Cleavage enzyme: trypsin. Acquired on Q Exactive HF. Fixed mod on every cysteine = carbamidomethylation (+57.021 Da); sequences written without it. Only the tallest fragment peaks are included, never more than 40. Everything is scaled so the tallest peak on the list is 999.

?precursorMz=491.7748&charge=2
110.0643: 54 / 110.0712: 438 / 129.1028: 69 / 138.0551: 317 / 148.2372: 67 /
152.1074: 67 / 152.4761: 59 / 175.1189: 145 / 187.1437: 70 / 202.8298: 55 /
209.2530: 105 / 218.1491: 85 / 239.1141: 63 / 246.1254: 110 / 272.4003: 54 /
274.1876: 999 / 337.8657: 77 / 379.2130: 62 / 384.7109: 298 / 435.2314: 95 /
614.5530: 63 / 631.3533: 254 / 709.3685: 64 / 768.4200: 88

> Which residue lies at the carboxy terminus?
That is arginine (R).

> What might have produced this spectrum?
  LTHNKDVR	0.99

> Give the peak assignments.
H immonium = 110.0712 | y1 = 175.1189 | a2 = 187.1437 | int(TH) = 239.1141 | y2 = 274.1876 | y6^2+ = 384.7109 | y7^2+ = 435.2314 | y5 = 631.3533 | b6 = 709.3685 | y6 = 768.4200